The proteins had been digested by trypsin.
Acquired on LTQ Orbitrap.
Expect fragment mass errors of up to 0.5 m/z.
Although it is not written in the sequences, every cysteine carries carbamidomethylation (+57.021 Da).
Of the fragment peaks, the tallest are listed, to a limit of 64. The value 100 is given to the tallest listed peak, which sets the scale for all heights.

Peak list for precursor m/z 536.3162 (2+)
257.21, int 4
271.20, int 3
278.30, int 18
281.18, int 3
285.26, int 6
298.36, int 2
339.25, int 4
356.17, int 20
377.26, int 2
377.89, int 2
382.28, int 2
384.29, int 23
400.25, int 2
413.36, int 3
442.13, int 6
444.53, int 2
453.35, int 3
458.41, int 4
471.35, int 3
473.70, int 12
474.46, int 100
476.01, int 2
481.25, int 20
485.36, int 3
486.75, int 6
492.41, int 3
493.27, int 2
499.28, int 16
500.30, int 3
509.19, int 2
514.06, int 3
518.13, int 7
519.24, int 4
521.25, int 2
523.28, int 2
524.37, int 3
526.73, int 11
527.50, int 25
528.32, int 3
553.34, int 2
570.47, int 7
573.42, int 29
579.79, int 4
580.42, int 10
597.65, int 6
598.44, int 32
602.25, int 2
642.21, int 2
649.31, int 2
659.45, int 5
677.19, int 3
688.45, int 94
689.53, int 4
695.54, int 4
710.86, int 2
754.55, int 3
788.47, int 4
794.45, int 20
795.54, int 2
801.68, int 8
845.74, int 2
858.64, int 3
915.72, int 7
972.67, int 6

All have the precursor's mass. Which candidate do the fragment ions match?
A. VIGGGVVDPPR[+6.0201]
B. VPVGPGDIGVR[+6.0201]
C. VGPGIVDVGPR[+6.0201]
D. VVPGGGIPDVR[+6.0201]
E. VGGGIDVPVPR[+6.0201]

Answer: E
Count the b and y ions that match: 6 for A, 2 for B, 7 for C, 5 for D and 17 for E.

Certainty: firm
Annotation: 474.46 -> y4, 688.45 -> y6, 598.44 -> b7, 573.42 -> y5, 527.50 -> p-18^2, 384.29 -> b5, 481.25 -> b6-18, 794.45 -> b9, 278.30 -> y2, 499.28 -> b6, 580.42 -> b7-18, 801.68 -> y7, 915.72 -> y9, 972.67 -> y10, 689.53 -> y6+i, 695.54 -> b8, 858.64 -> y8, 271.20 -> b4, 500.30 -> b6+i, 795.54 -> b9+i, 377.26 -> y3